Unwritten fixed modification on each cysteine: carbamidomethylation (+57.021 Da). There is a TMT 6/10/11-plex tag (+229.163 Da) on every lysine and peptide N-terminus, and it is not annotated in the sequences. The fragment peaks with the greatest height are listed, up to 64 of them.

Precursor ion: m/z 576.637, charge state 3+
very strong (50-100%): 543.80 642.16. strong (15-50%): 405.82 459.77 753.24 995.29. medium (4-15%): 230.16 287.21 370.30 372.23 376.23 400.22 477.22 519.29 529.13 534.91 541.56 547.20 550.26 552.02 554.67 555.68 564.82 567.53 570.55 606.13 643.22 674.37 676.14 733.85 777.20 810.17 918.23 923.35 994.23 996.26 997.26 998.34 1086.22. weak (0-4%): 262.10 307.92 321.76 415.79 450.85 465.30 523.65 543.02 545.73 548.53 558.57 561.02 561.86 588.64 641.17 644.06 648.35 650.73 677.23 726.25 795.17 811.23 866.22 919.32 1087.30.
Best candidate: SDPLPAPSQCALSR
Assignment confidence: 99%
Matched intensity: 50%
Bond coverage: 8 of 13
Peak annotations: b5^2+ at 370.30; b6^2+ at 405.82; y8^2+ at 459.77; b3 at 529.13; y10^2+ at 543.80; y5 at 606.13; b4 at 642.16; b4 isotope at 643.22; b12^2+ at 733.85; b13^2+ at 777.20; b6 at 810.17; b6 isotope at 811.23; y8 at 918.23; y8 isotope at 919.32; b8 at 994.23

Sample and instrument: Sampled organism(s): Mus musculus. The digesting enzyme was trypsin. Peptide fragmentation: CID. Expect fragment mass errors of up to 0.5 m/z.